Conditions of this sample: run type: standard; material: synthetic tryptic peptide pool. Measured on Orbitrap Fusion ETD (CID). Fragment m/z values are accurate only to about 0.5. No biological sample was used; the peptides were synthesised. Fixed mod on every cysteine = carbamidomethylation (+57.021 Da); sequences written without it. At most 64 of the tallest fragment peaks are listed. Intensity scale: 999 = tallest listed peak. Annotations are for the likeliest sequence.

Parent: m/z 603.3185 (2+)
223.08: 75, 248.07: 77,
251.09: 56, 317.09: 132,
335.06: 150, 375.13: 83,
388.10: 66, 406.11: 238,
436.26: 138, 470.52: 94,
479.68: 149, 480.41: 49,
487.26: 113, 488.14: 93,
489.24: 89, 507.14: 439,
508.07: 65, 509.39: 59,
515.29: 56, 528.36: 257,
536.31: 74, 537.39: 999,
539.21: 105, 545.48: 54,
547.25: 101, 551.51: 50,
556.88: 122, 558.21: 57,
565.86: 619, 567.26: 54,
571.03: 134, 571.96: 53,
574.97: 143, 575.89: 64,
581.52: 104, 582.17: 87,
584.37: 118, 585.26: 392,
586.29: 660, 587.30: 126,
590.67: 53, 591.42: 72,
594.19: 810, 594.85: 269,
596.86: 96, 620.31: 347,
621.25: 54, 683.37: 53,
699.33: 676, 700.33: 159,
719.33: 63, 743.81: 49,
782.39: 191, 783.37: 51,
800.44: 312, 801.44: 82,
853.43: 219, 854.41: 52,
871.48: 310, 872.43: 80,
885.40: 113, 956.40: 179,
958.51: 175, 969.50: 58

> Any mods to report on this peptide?
No modifications to list.

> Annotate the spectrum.
248.07 = y3 | 317.09 = y4-H2O | 335.06 = y4 | 388.10 = y5-H2O | 406.11 = y5 | 436.26 = b8²⁺ | 487.26 = b4 | 507.14 = y6 | 508.07 = y6 13C | 537.39 = b10²⁺ | 565.86 = b11²⁺ | 586.29 = b5 | 587.30 = b5 13C | 594.19 = precursor-H2O²⁺ | 620.31 = y7 | 621.25 = y7 13C | 699.33 = b6 | 700.33 = b6 13C | 719.33 = y8 | 782.39 = b7-H2O | 783.37 = b7-H2O 13C | 800.44 = b7 | 801.44 = b7 13C | 853.43 = b8-H2O | 854.41 = b8-H2O 13C | 871.48 = b8 | 872.43 = b8 13C | 958.51 = b9 | 969.50 = y10

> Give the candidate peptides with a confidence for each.
1. VHHLVLTASDGG	99%

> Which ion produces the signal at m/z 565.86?
The ion b11²⁺ gives the peak at m/z 565.86; it corresponds to the first 11 residues (VHHLVLTASDG), charge 2+.

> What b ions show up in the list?
b4, b5, b6, b7, b8, b9, b10 and b11.

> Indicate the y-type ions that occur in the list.
y3, y4, y5, y6, y7, y8 and y10.